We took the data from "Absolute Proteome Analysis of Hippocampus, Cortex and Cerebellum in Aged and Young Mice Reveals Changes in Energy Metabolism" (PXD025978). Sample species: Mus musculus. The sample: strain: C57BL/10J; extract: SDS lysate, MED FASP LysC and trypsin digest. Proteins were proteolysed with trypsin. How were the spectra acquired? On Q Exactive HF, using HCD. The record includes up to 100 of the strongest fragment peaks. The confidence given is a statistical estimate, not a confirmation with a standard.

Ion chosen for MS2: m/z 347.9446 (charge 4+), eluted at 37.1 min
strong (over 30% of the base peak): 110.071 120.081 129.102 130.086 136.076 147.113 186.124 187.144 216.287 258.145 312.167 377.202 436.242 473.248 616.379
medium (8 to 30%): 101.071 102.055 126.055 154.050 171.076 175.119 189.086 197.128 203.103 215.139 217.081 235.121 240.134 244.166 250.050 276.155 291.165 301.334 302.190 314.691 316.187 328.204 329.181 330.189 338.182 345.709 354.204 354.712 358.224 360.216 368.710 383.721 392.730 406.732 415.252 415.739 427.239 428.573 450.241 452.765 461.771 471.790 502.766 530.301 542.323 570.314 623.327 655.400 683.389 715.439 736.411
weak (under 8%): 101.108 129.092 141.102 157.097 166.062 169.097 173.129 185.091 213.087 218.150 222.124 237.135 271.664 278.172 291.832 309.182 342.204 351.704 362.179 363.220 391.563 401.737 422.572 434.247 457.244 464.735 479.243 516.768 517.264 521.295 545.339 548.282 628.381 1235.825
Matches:
#1 SELHRLYLTEK (99%)
Modifications: none | Molecular formula: C62H101N17O19 | Mass error: +2.4 ppm | Bonds covered: 9 of 10 | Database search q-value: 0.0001 | Protein match: E3 ubiquitin-protein ligase UBR4 (Ubr4, A2AN08) | Position in protein: 4087-4097 | Organism: Mus musculus | Residues the ladder does not order: S1-E2
Ions assigned: 101.108 -> imm K, 102.055 -> imm E, 110.071 -> imm H, 129.102 -> y1-H2O, 130.086 -> y1-NH3, 136.076 -> imm Y, 147.113 -> y1, 189.086 -> a2, 217.081 -> b2, 237.135 -> y4-NH3++, 258.145 -> y2-H2O, 276.155 -> y2, 312.167 -> b5++, 368.710 -> b6++, 377.202 -> y3, 383.721 -> y6++, 391.563 -> y9+++, 450.241 -> b7++, 452.765 -> y7-H2O++, 461.771 -> y7++, 521.295 -> y8-H2O++, 530.301 -> y8++, 570.314 -> internal HRLY, 623.327 -> b5, 736.411 -> b6